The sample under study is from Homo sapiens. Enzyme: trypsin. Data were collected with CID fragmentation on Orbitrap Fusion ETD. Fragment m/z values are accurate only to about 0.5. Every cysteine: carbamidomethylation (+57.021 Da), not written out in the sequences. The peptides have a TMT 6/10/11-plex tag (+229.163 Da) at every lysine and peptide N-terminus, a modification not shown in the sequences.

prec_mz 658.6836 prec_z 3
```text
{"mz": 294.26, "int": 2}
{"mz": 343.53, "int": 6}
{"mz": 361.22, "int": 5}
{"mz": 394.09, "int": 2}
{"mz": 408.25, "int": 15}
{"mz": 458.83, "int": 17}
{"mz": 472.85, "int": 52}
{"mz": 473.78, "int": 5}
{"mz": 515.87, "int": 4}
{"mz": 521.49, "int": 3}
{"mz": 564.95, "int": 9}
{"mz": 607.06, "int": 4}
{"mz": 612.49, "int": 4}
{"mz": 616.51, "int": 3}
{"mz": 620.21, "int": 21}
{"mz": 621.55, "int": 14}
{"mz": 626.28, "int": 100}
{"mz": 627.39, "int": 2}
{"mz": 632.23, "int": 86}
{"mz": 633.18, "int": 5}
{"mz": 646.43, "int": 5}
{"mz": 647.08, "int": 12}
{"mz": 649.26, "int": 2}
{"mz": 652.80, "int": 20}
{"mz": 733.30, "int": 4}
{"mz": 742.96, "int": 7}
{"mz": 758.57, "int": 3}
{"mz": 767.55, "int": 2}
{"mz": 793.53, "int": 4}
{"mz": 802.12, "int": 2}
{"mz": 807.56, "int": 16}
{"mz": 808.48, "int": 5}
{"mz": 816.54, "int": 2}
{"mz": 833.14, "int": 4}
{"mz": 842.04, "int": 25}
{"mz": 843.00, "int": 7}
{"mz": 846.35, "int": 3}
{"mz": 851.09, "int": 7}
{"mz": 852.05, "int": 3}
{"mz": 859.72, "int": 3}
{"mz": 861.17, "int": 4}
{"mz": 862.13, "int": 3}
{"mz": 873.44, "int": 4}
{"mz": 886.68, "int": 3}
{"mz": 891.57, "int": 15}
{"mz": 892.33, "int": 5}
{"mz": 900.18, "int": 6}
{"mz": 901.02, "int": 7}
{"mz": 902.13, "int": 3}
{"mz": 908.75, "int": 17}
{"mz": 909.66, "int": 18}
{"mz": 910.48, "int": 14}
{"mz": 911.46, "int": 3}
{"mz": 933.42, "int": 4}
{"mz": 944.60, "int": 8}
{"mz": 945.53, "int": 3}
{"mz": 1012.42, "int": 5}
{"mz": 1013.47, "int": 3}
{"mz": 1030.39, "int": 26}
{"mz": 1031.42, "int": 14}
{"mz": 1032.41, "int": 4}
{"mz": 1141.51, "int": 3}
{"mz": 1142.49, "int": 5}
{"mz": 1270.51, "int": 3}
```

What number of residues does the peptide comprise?
Residue count: 12.

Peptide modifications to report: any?
Yes. Modification(s): phosphorylation on Y8.

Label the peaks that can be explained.
361.22 y3 +SVR, 733.30 y5 +Y[+79.9663]E, 846.35 y6 +I, 933.42 y7 +S, 1030.39 y8 +P, 515.87 y8++, 408.25 b3++ +KVE, 944.60 b4 +E, 472.85 b4++, 564.95 b6++ +PS, 621.55 b7++ +I, 742.96 b8++ +Y[+79.9663], 807.56 b9++ +E, 851.09 b10++ +S, 842.04 b10-H2O++, 891.57 b11-H2O++, 652.80 p-H2O+++, 945.53 b4 M+1, 1031.42 y8 M+1

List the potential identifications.
KVEEPSIY[+79.9663]ESVR
Chance of being right: 0.99

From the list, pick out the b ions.
b3, b4, b6, b7, b8, b9 and b10.

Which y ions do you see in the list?
y3, y5, y6, y7 and y8.

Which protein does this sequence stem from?
Dual adapter for phosphotyrosine and 3-phosphotyrosine and 3-phosphoinositide (DAPP1, Q9UN19), residues 132 to 143.

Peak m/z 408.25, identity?
At m/z 408.25 the ion is b3++, which denotes the first 3 residues (KVE), charge 2+.